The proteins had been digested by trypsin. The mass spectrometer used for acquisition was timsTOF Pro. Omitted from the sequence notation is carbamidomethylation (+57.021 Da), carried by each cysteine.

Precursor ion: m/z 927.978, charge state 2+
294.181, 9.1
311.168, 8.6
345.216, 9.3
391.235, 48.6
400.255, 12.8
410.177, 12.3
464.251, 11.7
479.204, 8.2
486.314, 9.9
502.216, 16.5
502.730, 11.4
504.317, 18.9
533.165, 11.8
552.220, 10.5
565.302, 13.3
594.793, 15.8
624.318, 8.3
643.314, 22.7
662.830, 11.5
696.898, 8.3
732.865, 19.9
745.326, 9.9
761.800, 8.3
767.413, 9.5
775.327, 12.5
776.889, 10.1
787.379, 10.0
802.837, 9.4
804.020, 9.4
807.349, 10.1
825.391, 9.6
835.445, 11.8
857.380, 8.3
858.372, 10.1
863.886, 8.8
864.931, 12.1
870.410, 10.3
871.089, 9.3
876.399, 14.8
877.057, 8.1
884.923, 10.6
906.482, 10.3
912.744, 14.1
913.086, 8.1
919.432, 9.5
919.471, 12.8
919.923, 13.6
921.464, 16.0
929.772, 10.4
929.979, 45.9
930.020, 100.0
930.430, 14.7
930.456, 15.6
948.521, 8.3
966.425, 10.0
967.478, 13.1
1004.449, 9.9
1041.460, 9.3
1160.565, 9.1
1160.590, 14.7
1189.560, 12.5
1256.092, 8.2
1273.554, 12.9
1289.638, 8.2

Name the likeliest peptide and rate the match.
  KEEDAFHFIAYIPFK	99%

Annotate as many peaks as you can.
y2 at 294.181, y3 at 391.235, b4 at 502.216, b8(2+) at 502.730, y4 at 504.317, b10(2+) at 594.793, b12(2+) at 732.865, b7 at 857.380, parent-NH3(2+) at 919.471, b8 at 1004.449

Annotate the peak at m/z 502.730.
Peak at m/z 502.730, assigned b8(2+): the first 8 residues (KEEDAFHF), charge 2+.

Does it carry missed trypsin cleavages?
1 (after K1).